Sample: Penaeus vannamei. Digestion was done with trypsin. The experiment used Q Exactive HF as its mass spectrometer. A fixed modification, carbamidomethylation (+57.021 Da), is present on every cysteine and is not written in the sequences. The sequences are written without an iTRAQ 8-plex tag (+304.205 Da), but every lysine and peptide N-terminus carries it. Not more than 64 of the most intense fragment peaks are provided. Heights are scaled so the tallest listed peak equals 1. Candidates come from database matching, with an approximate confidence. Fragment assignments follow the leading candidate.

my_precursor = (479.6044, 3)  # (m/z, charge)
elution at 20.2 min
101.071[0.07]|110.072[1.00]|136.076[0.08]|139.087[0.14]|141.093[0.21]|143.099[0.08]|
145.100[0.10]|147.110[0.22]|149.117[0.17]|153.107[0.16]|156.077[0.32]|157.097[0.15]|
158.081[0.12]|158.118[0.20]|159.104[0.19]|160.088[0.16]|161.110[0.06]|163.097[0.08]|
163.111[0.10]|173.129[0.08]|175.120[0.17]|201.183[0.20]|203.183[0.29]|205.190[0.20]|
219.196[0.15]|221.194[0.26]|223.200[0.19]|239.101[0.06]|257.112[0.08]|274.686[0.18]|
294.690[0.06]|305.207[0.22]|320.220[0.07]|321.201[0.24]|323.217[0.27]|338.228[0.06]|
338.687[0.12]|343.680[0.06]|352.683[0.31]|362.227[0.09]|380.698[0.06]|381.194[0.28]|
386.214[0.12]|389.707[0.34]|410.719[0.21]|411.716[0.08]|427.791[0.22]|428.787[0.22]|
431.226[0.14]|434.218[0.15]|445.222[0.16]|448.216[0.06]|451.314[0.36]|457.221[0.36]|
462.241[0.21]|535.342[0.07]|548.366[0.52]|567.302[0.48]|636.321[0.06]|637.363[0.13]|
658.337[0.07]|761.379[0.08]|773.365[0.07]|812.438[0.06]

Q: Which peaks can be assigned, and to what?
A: 110.072 immonium H, 548.366 y2, 567.302 b2, 451.314 y1, 352.683 b3²⁺, 381.194 b4²⁺, 305.207 intact tag, 274.686 y2²⁺, 445.222 b5²⁺, 761.379 b4, 101.071 immonium Q, 343.680 b3-H2O²⁺

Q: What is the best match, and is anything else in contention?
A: FDHGQPK [0.95]

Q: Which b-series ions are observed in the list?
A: b2, b3, b4 and b5.

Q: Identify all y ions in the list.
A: y1 and y2.

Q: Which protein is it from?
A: Putative triacylglycerol lipase (C7M84_014708, A0A3R7PD87), residues 529 to 535 (other genes whose proteins hold it: 1).

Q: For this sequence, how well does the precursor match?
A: Taking 479.6084 as the calculated m/z, the error equals -8.3 ppm.